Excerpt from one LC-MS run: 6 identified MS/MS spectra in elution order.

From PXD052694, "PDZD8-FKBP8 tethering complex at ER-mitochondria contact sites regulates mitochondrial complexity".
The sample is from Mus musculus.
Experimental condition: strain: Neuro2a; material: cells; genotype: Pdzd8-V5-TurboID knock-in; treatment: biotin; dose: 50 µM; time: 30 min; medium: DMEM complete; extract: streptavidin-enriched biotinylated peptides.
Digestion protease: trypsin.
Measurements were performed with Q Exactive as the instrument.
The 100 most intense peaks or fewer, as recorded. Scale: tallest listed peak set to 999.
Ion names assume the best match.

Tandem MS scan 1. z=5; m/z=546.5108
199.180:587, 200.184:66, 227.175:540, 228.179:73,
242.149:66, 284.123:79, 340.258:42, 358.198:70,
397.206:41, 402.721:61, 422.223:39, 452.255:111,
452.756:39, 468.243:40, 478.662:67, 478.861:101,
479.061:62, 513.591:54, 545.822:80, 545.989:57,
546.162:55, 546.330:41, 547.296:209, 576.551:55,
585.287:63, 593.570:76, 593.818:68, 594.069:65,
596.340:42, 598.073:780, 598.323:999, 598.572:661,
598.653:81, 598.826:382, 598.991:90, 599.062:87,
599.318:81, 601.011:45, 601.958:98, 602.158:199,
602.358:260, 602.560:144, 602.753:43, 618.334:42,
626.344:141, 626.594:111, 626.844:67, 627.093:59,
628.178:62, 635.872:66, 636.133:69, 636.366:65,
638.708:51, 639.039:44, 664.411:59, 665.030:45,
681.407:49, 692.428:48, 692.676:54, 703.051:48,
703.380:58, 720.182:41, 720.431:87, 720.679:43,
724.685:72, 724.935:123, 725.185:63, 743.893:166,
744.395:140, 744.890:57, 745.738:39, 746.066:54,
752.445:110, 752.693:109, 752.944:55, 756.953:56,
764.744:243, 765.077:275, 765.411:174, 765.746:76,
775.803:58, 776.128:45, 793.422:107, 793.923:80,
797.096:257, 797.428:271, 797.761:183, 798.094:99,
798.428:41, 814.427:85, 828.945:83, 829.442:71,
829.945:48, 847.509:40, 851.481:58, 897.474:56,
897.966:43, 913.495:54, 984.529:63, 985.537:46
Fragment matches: y4 at 422.223; y5 at 585.287; y7 at 814.427; y8 at 913.495; y9 at 984.529; y14^2+ at 743.893; y15^2+ at 793.422; y16^2+ at 828.945; y17^2+ at 897.474; y19^3+ at 665.030; y21^3+ at 745.738; y22^3+ at 764.744; y23^3+ at 797.096; y23^5+ at 478.662; b2 at 227.175; b3 at 340.258; a2 at 199.180; int PGE at 284.123; int LPGE at 397.206; int PGELA at 468.243; int PGELAK at 596.340; a2 13C at 200.184; b2 13C at 228.179; y23^5+ 13C at 478.861; y23^5+ 13C2 at 479.061; y14^2+ 13C at 744.395; y21^3+ 13C at 746.066; y22^3+ 13C at 765.077; y22^3+ 13C2 at 765.411; y22^3+ 13C3 at 765.746; y15^2+ 13C at 793.923; y23^3+ 13C at 797.428; y23^3+ 13C2 at 797.761; y23^3+ 13C3 at 798.094; y16^2+ 13C at 829.442; y16^2+ 13C2 at 829.945; y9 13C at 985.537
Suggested sequence: LLLPGELAKHAVSEGTKAVTKYTSSK [0.99]
Bond coverage: 14 of 25

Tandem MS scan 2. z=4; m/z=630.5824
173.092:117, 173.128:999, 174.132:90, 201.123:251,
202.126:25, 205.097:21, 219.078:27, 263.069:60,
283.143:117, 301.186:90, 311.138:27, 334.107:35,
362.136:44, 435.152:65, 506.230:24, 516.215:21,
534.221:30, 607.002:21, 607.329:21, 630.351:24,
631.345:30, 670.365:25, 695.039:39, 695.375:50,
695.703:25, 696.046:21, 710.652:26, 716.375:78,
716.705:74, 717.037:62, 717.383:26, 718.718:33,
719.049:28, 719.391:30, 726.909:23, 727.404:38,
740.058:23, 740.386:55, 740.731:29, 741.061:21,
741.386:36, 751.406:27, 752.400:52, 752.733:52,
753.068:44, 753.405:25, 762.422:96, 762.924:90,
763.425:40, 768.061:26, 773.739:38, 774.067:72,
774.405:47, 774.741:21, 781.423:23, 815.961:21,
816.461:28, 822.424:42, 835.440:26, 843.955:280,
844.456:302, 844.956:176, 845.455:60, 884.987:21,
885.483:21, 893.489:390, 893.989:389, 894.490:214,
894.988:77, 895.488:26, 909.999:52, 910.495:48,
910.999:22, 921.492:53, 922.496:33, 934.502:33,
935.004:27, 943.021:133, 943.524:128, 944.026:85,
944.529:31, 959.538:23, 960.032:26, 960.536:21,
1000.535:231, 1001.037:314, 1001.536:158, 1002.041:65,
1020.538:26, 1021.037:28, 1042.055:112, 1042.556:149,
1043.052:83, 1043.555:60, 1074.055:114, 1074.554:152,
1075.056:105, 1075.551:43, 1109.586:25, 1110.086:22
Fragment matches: y12^2+ at 670.365; y13^2+ at 726.909; y14^2+ at 762.422; y15^2+ at 843.955; y16^2+ at 893.489; y17^2+ at 943.021; y18^2+ at 1000.535; y19^2+ at 1074.055; y19^3+ at 716.375; y20^2+ at 1109.586; y20^3+ at 740.058; y21^3+ at 773.739; b2 at 201.123; y15-NH3^2+ at 835.440; y16-NH3^2+ at 884.987; y17-NH3^2+ at 934.502; y19-CH4SO^2+ at 1042.055; a2 at 173.128; int TA at 173.092; int GF at 205.097; int AM[Oxidation] at 219.078; int M[Oxidation]D at 263.069; int AM[Oxidation]D at 334.107; int M[Oxidation]DV at 362.136; int TAM[Oxidation]D at 435.152; a2 13C at 174.132; b2 13C at 202.126; y19^3+ 13C at 716.705; y19^3+ 13C2 at 717.037; y13^2+ 13C at 727.404; y20^3+ 13C at 740.386; y14^2+ 13C at 762.924; y14^2+ 13C2 at 763.425; y21^3+ 13C at 774.067; y21^3+ 13C2 at 774.405; y21^3+ 13C3 at 774.741; y15^2+ 13C at 844.456; y15^2+ 13C2 at 844.956; y15^2+ 13C3 at 845.455; y16-NH3^2+ 13C at 885.483; y16^2+ 13C at 893.989; y16^2+ 13C2 at 894.490; y16^2+ 13C3 at 894.988; y17-NH3^2+ 13C at 935.004; y17^2+ 13C at 943.524; y17^2+ 13C2 at 944.026; y17^2+ 13C3 at 944.529; y18^2+ 13C at 1001.037; y18^2+ 13C2 at 1001.536; y18^2+ 13C3 at 1002.041; y19-CH4SO^2+ 13C at 1042.556; y19-CH4SO^2+ 13C2 at 1043.052; y19-CH4SO^2+ 13C3 at 1043.555; y19^2+ 13C at 1074.554; y19^2+ 13C2 at 1075.056; y19^2+ 13C3 at 1075.551; y20^2+ 13C at 1110.086
Suggested sequence: TVTAM[Oxidation]DVVYALKRQGRTLYGFGG [0.99]
Bond coverage: 10 of 22

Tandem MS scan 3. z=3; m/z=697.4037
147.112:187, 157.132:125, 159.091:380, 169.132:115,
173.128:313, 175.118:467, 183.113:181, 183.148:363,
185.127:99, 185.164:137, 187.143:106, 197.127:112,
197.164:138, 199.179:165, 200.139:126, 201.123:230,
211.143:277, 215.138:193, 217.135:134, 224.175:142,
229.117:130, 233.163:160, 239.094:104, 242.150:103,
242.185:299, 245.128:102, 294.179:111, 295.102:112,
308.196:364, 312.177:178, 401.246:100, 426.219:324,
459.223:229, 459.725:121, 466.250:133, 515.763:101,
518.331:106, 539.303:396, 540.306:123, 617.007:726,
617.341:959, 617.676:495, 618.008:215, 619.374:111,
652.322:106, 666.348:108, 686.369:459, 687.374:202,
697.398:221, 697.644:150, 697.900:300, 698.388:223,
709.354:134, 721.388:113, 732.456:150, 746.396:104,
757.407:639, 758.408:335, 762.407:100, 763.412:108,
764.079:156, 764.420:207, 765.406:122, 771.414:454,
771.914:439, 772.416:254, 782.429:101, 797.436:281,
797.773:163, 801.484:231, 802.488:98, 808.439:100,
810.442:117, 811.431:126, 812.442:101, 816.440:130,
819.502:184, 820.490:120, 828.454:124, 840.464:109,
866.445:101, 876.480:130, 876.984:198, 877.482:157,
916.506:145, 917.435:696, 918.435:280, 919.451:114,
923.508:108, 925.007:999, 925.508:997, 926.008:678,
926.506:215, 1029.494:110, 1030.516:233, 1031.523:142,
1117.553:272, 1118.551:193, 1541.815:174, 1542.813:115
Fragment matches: y1 at 175.118; y2 at 312.177; y3 at 426.219; y4 at 539.303; y5 at 686.369; y6 at 757.407; y7 at 917.435; y7^2+ at 459.223; y8 at 1030.516; y8^2+ at 515.763; y9 at 1117.553; y11^2+ at 666.348; y13 at 1541.815; y13^2+ at 771.414; y15^2+ at 876.480; y16^2+ at 925.007; y16^3+ at 617.007; b2 at 242.185; y13-H2O^2+ at 762.407; b2-H2O at 224.175; precursor^3+ at 697.398; int LPP at 308.196; int PPLPL at 518.331; int PPLPLT at 619.374; y7^2+ 13C at 459.725; y4 13C at 540.306; y16^3+ 13C at 617.341; y16^3+ 13C2 at 617.676; y16^3+ 13C3 at 618.008; y5 13C at 687.374; y6 13C at 758.408; y13^2+ 13C at 771.914; y13^2+ 13C2 at 772.416; y15^2+ 13C at 876.984; y15^2+ 13C2 at 877.482; y7 13C at 918.435; y16^2+ 13C at 925.508; y16^2+ 13C2 at 926.008; y16^2+ 13C3 at 926.506; y8 13C at 1031.523; y9 13C at 1118.551; y13 13C at 1542.813
Suggested sequence: KLPPLPLTLSLC[Carbamidomethyl]AFLNHR [0.99]
Bond coverage: 13 of 17

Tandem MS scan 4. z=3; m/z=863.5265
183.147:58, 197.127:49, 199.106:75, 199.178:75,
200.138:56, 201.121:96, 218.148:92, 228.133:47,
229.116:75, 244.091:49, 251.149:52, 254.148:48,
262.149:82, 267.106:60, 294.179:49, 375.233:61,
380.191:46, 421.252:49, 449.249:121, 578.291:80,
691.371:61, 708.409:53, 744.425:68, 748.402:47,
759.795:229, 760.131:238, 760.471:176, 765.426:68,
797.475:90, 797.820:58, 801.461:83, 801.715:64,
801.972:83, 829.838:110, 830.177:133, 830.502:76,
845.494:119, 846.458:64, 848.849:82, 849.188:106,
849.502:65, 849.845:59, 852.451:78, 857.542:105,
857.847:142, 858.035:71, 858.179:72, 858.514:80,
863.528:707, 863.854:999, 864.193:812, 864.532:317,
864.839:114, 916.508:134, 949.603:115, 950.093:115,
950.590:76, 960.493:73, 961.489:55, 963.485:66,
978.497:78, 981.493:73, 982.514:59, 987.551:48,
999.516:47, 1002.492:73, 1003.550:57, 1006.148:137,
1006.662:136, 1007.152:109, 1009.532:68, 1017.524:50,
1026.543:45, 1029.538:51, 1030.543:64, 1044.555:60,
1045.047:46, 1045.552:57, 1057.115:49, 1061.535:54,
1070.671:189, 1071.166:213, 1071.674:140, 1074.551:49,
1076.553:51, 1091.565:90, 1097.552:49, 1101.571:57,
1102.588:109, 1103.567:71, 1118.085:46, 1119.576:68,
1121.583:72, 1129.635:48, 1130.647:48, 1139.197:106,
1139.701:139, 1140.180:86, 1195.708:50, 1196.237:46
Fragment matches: y2 at 218.148; y16^2+ at 857.542; y18^2+ at 949.603; y19^2+ at 1006.148; y20^2+ at 1070.671; y21^2+ at 1139.197; y21^3+ at 759.795; y22^2+ at 1195.708; y23^3+ at 829.838; b2 at 199.106; b4 at 449.249; b5 at 578.291; b6 at 691.371; y2-H2O at 200.138; y2-NH3 at 201.121; b3-H2O at 294.179; a4 at 421.252; precursor-NH3^3+ at 857.847; precursor^3+ at 863.528; int LGG at 228.133; int LHE at 380.191; y21^3+ 13C at 760.131; y21^3+ 13C2 at 760.471; y23^3+ 13C at 830.177; precursor-NH3^3+ 13C at 858.179; precursor-NH3^3+ 13C2 at 858.514; precursor^3+ 13C at 863.854; precursor^3+ 13C2 at 864.193; precursor^3+ 13C3 at 864.532; y20^2+ 13C at 1071.166; y20^2+ 13C2 at 1071.674; y21^2+ 13C at 1139.701
Suggested sequence: TPLHEIALSIKLLRLGGIGQFLAK [0.90]
Bond coverage: 8 of 23

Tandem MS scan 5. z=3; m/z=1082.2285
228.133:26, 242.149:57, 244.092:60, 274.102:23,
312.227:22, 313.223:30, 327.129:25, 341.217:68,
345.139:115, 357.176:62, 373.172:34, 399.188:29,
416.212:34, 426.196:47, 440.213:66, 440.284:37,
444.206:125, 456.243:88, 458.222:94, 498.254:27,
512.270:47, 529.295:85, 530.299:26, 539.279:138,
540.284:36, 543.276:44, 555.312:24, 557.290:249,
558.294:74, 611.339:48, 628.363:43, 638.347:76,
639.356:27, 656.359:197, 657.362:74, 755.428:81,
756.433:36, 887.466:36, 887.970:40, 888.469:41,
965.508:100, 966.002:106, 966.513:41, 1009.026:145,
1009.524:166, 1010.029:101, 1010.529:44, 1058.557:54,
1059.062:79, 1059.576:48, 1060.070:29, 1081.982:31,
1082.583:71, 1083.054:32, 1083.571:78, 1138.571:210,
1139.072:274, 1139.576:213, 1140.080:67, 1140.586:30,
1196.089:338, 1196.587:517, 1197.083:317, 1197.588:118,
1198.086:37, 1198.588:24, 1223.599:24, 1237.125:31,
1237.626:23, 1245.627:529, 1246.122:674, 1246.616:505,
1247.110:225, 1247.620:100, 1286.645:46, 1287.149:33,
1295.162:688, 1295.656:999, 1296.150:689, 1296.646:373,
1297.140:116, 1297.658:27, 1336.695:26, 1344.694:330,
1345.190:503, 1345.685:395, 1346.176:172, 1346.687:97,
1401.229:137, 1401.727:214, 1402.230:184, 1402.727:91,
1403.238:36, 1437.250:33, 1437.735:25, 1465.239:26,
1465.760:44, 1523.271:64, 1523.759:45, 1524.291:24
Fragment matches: y15^2+ at 887.466; y17^2+ at 965.508; y18^2+ at 1009.026; y19^2+ at 1058.557; y20^2+ at 1138.571; y21^2+ at 1196.089; y22^2+ at 1245.627; y23^2+ at 1295.162; y24^2+ at 1344.694; y25^2+ at 1401.229; b4 at 373.172; b5 at 444.206; b6 at 557.290; b7 at 656.359; b8 at 755.428; y22-NH3^2+ at 1237.125; y23-NH3^2+ at 1286.645; b5-H2O at 426.196; b6-H2O at 539.279; b7-H2O at 638.347; a5 at 416.212; a6 at 529.295; a7 at 628.363; int VQ at 228.133; int GAL at 242.149; int DGA at 244.092; int TDG at 274.102; int LVV at 312.227; int GALV at 341.217; int TDGA at 345.139; int DGAL at 357.176; int VQTE at 458.222; a6 13C at 530.299; b6-H2O 13C at 540.284; b6 13C at 558.294; b7-H2O 13C at 639.356; b7 13C at 657.362; b8 13C at 756.433; y15^2+ 13C at 887.970; y15^2+ 13C2 at 888.469; y17^2+ 13C at 966.002; y18^2+ 13C at 1009.524; y18^2+ 13C2 at 1010.029; y18^2+ 13C3 at 1010.529; y19^2+ 13C at 1059.062; y20^2+ 13C at 1139.072; y20^2+ 13C2 at 1139.576; y20^2+ 13C3 at 1140.080; y21^2+ 13C at 1196.587; y21^2+ 13C2 at 1197.083; y21^2+ 13C3 at 1197.588; y22-NH3^2+ 13C at 1237.626; y22^2+ 13C at 1246.122; y22^2+ 13C2 at 1246.616; y22^2+ 13C3 at 1247.110; y23-NH3^2+ 13C at 1287.149; y23^2+ 13C at 1295.656; y23^2+ 13C2 at 1296.150; y23^2+ 13C3 at 1296.646; y24^2+ 13C at 1345.190; y24^2+ 13C2 at 1345.685; y24^2+ 13C3 at 1346.176; y25^2+ 13C at 1401.727; y25^2+ 13C2 at 1402.230; y25^2+ 13C3 at 1402.727
Suggested sequence: VTDGALVVVDC[Carbamidomethyl]VSGVC[Carbamidomethyl]VQTETVLRQAIAER [0.90]
Bond coverage: 11 of 29

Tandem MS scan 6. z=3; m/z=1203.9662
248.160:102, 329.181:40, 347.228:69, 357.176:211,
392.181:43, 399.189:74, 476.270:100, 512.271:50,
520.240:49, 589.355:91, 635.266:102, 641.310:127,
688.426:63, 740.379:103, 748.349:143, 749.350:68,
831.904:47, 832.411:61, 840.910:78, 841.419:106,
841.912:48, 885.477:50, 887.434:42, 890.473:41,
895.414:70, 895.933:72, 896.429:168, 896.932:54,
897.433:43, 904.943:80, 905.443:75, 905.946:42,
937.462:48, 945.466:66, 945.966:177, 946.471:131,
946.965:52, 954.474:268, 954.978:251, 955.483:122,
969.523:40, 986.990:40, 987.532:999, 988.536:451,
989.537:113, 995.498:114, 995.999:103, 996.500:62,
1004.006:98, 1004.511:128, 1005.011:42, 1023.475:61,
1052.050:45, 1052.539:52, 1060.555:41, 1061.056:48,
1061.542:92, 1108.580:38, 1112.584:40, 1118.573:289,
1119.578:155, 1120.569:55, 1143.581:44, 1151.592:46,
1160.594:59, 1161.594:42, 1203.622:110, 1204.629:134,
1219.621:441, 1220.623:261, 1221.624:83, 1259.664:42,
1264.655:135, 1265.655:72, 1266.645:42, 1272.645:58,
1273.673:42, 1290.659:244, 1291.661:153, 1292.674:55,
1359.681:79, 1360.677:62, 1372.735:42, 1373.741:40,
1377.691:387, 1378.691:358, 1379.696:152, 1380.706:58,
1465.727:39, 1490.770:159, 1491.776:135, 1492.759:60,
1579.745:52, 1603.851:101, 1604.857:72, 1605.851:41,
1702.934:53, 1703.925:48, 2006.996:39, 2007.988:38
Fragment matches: y2 at 248.160; y3 at 347.228; y4 at 476.270; y5 at 589.355; y6 at 688.426; y8 at 890.473; y9 at 987.532; y10 at 1118.573; y11 at 1219.621; y12 at 1290.659; y13 at 1377.691; y14 at 1490.770; y15 at 1603.851; y16 at 1702.934; b3 at 357.176; b4 at 520.240; b5 at 635.266; b6 at 748.349; b7 at 895.414; b8 at 1023.475; b10 at 1264.655; b12 at 1465.727; b14^2+ at 840.910; b15^2+ at 904.943; b16^2+ at 954.474; b17 at 2006.996; b17^2+ at 1004.006; b18^2+ at 1060.555; b20^2+ at 1160.594; y9-H2O at 969.523; y12-H2O at 1272.645; y13-H2O at 1359.681; b14-H2O^2+ at 831.904; b14-NH3^2+ at 832.411; b15-H2O^2+ at 895.933; b15-NH3^2+ at 896.429; b16-H2O^2+ at 945.466; b16-NH3^2+ at 945.966; b17-NH3^2+ at 995.498; b18-NH3^2+ at 1052.050; b19-NH3^2+ at 1108.580; a3 at 329.181; int IYD at 392.181; int PSDV at 399.189; int PSDVL at 512.271; int PSDVLE at 641.310; b6 13C at 749.350; b14^2+ 13C at 841.419; b15-NH3^2+ 13C at 896.932; b15-NH3^2+ 13C2 at 897.433; b15^2+ 13C at 905.443; b15^2+ 13C2 at 905.946; b16-NH3^2+ 13C at 946.471; b16-NH3^2+ 13C2 at 946.965; b16^2+ 13C at 954.978; b16^2+ 13C2 at 955.483; y9 13C at 988.536; y9 13C2 at 989.537; b17-NH3^2+ 13C at 995.999; b17-NH3^2+ 13C2 at 996.500; b17^2+ 13C at 1004.511; b17^2+ 13C2 at 1005.011; b18^2+ 13C at 1061.056; y10 13C at 1119.578; y11 13C at 1220.623; y11 13C2 at 1221.624; b10 13C at 1265.655; y12 13C at 1291.661; y12 13C2 at 1292.674; y13-H2O 13C at 1360.677; y13 13C at 1378.691; y13 13C2 at 1379.696; y13 13C3 at 1380.706; y14 13C at 1491.776; y15 13C at 1604.857; y15 13C2 at 1605.851; y16 13C at 1703.925; b17 13C at 2007.988
Suggested sequence: DQIYDIFQKLNSNTQVVLLSATMPSDVLEVTK [0.99]
Bond coverage: 24 of 31